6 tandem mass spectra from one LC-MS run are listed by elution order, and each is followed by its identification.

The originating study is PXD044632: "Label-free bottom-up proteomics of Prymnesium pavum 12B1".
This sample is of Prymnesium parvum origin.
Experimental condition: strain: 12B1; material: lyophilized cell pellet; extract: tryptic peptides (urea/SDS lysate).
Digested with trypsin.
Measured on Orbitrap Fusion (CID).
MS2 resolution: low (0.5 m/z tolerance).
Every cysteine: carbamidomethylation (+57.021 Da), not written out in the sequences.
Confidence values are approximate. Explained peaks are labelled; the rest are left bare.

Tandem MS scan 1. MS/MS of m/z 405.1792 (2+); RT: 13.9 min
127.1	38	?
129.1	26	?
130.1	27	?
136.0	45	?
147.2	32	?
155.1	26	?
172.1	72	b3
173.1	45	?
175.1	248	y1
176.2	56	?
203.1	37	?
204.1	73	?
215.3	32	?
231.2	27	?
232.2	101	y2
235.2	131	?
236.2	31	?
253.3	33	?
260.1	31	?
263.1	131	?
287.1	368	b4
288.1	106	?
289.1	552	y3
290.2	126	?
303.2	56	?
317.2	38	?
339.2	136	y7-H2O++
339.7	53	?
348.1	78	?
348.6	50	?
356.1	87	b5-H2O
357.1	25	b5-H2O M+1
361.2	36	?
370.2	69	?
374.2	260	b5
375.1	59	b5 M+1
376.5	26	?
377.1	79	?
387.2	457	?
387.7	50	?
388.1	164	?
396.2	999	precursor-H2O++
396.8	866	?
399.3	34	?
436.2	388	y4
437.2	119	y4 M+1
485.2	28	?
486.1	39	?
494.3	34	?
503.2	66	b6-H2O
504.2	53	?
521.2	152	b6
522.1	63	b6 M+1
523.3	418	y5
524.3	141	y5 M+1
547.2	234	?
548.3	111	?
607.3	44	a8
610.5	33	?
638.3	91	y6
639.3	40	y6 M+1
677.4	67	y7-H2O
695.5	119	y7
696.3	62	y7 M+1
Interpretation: GGGDSFGGR (confidence 99%)
Monoisotopic mass: 808.3464 Da | Bond coverage: 7 of 8 | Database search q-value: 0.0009 | Source protein: RRM domain-containing protein (AB1Y20_006606, A0AB34IZB2) | Location: 95-103

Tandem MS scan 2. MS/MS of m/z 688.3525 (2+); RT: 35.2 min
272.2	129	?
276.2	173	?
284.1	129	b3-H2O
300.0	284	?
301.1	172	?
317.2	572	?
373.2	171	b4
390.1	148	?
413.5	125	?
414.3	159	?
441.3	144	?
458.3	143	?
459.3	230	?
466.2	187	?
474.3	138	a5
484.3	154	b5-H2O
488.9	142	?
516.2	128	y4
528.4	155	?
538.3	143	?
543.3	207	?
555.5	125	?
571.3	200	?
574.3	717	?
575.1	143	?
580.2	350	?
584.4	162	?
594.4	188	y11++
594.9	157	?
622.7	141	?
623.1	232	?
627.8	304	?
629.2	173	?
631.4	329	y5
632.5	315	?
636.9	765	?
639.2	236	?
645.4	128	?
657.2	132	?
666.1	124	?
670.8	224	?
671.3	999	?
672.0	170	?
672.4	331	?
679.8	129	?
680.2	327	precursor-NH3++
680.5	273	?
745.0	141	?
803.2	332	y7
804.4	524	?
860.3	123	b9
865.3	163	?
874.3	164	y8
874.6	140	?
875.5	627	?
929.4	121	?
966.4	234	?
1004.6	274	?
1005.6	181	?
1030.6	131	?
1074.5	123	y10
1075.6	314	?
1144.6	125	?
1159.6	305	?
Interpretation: TSIAEAGDDIQKK (confidence 90%)
Monoisotopic mass: 1374.6991 Da | Bond coverage: 7 of 12 | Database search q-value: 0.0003 | Source protein: Protein C10 (AB1Y20_002294, A0AB34J848) | Location: 34-46

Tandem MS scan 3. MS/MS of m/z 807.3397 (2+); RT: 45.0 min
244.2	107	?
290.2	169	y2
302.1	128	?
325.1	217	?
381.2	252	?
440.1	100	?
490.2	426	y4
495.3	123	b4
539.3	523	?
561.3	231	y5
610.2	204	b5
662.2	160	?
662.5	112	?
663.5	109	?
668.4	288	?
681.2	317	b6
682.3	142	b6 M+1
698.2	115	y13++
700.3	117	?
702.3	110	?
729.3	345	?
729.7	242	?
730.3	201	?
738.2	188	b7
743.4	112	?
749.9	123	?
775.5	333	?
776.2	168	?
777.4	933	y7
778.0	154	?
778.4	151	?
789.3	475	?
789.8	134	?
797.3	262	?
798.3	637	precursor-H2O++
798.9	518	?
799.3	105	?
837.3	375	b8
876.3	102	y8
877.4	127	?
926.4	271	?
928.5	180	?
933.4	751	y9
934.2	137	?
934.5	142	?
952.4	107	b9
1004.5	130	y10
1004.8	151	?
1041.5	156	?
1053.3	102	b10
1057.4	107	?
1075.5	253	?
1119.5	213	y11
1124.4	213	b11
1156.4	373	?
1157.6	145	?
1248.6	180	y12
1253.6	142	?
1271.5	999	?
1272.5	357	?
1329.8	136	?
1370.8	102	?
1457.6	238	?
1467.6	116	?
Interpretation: M[+15.9949]AM[+15.9949]EDAGVDTASIDR (confidence 99%)
Monoisotopic mass: 1612.6709 Da | Bond coverage: 11 of 14 | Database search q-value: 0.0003 | Source protein: 3-oxoacyl-[acyl-carrier-protein] synthase (AB1Y20_011575, A0AB34IGA7) | Location: 122-136

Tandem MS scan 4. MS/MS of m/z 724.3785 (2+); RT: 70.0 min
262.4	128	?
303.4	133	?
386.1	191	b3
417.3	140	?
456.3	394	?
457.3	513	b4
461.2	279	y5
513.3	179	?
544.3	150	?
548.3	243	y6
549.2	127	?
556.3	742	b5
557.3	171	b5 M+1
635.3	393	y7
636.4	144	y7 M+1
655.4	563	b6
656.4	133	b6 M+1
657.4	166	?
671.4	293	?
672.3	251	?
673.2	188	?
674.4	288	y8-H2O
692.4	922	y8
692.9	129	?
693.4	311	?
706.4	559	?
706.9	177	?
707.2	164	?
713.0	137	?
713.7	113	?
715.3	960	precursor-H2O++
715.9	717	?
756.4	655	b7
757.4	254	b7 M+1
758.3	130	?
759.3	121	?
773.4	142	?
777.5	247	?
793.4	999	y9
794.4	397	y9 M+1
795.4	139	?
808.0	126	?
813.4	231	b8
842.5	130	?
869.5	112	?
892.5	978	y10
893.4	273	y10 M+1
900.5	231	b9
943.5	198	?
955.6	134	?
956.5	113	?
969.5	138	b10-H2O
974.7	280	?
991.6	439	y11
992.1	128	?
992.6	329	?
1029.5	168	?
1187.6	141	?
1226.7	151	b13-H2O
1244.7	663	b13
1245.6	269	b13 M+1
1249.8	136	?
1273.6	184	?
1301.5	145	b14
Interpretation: AQWAVVTGSSSGIGK (confidence 99%)
Monoisotopic mass: 1446.7467 Da | Bond coverage: 10 of 14 | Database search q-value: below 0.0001 | Source protein: 3-ketodihydrosphingosine reductase (AB1Y20_017705, A0AB34JMW5) | Location: 44-58

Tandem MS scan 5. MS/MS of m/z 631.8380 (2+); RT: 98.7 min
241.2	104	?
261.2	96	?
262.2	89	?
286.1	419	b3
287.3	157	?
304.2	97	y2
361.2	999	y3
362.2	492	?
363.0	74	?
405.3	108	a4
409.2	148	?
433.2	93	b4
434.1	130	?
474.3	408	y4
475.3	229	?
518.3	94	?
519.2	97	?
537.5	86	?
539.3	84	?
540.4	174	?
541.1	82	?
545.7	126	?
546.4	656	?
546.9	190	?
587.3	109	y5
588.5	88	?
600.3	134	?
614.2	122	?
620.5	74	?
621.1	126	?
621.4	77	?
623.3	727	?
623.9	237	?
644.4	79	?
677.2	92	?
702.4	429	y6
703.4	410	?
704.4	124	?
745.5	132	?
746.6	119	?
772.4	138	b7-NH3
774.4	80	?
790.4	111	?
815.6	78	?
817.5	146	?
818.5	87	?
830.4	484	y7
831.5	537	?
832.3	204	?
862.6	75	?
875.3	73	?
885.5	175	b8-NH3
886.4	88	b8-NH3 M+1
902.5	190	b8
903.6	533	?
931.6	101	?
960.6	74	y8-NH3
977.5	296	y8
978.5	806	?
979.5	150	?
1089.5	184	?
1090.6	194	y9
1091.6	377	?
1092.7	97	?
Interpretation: TALFQDLIGER (confidence 99%)
Monoisotopic mass: 1261.6667 Da | Bond coverage: 8 of 10 | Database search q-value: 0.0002 | Source protein: Uncharacterized protein (AB1Y20_003306, A0AB34JDG9) | Location: 142-152

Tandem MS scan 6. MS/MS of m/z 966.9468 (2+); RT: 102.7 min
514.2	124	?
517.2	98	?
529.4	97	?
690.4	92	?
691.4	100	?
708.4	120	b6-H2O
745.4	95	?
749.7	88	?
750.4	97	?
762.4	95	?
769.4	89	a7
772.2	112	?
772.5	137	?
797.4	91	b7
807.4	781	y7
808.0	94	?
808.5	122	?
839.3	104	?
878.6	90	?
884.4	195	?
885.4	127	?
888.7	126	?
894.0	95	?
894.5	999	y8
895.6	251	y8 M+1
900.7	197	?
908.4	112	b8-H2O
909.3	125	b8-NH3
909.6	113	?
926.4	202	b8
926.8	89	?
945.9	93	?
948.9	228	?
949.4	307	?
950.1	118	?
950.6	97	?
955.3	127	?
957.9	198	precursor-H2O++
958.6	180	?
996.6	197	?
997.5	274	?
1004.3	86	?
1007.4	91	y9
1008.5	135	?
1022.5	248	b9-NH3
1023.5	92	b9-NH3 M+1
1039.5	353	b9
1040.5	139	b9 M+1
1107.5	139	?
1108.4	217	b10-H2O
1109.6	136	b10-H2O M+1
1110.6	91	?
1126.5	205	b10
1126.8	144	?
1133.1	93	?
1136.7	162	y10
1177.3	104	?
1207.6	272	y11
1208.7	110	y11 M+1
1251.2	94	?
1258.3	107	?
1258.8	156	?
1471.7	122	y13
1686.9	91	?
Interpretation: ENFATYAEISPSDFVSR (confidence 90%)
Monoisotopic mass: 1931.8901 Da | Bond coverage: 6 of 16 | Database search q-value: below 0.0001 | Source protein: CASTOR/POLLUX/SYM8 ion channel conserved domain-containing protein (AB1Y20_005779, A0AB34J2Q7) | Location: 323-339